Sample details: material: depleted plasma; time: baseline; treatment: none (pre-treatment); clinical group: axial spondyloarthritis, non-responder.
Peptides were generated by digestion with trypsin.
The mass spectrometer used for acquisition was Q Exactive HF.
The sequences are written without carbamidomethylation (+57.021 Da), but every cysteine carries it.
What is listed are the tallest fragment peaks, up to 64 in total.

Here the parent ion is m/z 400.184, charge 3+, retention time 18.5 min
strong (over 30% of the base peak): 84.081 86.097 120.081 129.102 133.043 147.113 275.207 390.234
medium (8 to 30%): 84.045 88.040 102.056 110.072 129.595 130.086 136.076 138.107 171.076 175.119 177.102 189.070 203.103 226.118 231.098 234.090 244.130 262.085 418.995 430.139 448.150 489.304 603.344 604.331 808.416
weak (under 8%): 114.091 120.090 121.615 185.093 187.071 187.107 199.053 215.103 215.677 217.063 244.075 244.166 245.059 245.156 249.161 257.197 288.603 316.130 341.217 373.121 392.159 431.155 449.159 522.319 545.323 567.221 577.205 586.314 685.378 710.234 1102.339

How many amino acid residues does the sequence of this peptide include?
It has 10 residues.

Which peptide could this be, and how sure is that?
CTEGFN(+0.98)VDKK - 98%

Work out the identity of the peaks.
147.113 y1, 275.207 y2, 138.107 y2 2+, 390.234 y3, 489.304 y4, 245.156 y4 2+, 604.331 y5, 808.416 y7, 262.085 b2, 448.150 b4, 129.102 y1-H2O, 130.086 y1-NH3, 257.197 y2-H2O, 129.595 y2-NH3 2+, 187.107 y3-NH3 2+, 586.314 y5-H2O, 244.075 b2-H2O, 373.121 b3-H2O, 430.139 b4-H2O, 577.205 b5-H2O, 133.043 a1, 234.090 a2, 187.071 int. EG, 203.103 int. TE-CO, 215.103 int. N(+0.98)V, 231.098 int. TE, 244.130 int. DK, 84.045 E-H2O immonium, 84.081 K-NH3 immonium, 88.040 D immonium, 102.056 E immonium, 120.081 F immonium

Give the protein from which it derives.
Vitronectin (VTN, P04004), residues 28 to 37.

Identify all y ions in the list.
y1, y2, y3, y4, y5 and y7.

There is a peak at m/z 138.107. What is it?
Assignment for m/z 138.107: y2 2+, i.e. the last 2 residues (KK), charge 2+.